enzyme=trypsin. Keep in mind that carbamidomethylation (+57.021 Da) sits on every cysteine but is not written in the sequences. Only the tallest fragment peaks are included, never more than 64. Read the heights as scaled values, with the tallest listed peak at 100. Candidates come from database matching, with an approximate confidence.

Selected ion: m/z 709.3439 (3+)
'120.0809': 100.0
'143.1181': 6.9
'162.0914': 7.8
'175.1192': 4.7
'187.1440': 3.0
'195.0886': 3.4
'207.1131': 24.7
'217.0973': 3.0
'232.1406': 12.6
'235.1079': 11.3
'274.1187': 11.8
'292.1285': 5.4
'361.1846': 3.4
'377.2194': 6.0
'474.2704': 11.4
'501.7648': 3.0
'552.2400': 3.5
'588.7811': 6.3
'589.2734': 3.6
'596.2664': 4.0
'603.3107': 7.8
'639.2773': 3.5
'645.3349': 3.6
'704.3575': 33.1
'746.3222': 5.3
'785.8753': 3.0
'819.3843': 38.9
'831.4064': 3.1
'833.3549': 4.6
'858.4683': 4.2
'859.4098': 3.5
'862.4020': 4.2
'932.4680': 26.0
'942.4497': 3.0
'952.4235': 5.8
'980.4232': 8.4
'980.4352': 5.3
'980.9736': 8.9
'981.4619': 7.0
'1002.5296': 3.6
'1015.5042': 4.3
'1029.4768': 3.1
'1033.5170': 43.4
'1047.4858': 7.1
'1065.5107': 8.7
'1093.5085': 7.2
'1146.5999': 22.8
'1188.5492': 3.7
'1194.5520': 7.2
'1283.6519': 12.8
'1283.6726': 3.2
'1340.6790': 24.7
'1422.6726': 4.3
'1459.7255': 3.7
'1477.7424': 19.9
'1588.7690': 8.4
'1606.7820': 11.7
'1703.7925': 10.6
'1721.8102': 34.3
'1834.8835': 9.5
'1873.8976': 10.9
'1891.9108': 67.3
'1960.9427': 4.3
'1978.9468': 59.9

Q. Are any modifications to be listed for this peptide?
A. Modifications to report: none.

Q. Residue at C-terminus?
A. R, that is, arginine.

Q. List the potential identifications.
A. {"FSGIDEHGHLTIDTELEGR": 0.99}

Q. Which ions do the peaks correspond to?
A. imm. F = 120.0809 | y17 = 1891.9108 | y18 = 1978.9468 | y9 = 1033.5170 | y7 = 819.3843 | y15 = 1721.8102 | y6 = 704.3575 | y8 = 932.4680 | y12 = 1340.6790 | a2 = 207.1131 | y10 = 1146.5999 | y13 = 1477.7424 | y11 = 1283.6519 | y2 = 232.1406 | b3-H2O = 274.1187 | y14 = 1606.7820 | y4 = 474.2704 | b2 = 235.1079 | y17-H2O = 1873.8976 | y15-H2O = 1703.7925 | y16 = 1834.8835 | y18-H2O²⁺ = 980.9736 | a10 = 1065.5107 | b9 = 980.4232 | y14-H2O = 1588.7690 | y5 = 603.3107 | b11 = 1194.5520 | b10 = 1093.5085 | y18-NH3²⁺ = 981.4619 | b11-H2O²⁺ = 588.7811 | a9 = 952.4235 | b3 = 292.1285 | y1 = 175.1192 | y18-H2O = 1960.9427 | b13 = 1422.6726 | y9-H2O = 1015.5042 | y13-H2O = 1459.7255 | internal HG = 195.0886 | y3 = 361.1846 | b2-H2O = 217.0973

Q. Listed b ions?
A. b2, b3, b9, b10, b11 and b13.